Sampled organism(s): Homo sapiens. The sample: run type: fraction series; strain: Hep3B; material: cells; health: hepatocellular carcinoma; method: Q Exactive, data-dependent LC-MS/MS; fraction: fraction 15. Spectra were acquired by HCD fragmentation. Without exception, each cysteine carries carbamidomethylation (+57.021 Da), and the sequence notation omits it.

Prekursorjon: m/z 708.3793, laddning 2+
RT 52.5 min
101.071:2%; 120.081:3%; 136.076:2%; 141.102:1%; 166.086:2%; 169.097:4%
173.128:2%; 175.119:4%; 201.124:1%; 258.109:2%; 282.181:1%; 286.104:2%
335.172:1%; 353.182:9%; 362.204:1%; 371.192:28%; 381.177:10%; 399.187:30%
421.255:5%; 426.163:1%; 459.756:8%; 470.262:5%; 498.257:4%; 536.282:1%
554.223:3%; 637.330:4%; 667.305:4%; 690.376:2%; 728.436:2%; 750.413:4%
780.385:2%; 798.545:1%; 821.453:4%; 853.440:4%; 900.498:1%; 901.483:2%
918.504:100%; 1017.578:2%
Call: (pyro)-QSSLVPALTDFVR, 99%
Chemical formula: C64H102N16O20
Theoretical neutral mass: 1414.7456 Da
Bonds covered: 9 of 12
Precursor neutral mass: 1414.744 Da
Order not fixed by the main ion series: Q1-S3, F11-V12
Annotated peaks: 175.119 [y1] | 421.255 [y3] | 536.282 [y4] | 637.330 [y5] | 750.413 [y6] | 821.453 [y7] | 918.504 [y8] | 459.756 [y8 2+] | 1017.578 [y9] | 286.104 [b3] | 399.187 [b4] | 498.257 [b5] | 900.498 [y8-H2O] | 901.483 [y8-NH3] | 381.177 [b4-H2O] | 258.109 [a3] | 371.192 [a4] | 470.262 [a5] | 141.102 [internal-PA-CO] | 169.097 [internal-PA] | 173.128 [internal-SL-CO] | 201.124 [internal-SL] | 282.181 [internal-PAL] | 101.071 [Imm-Q] | 120.081 [Imm-F]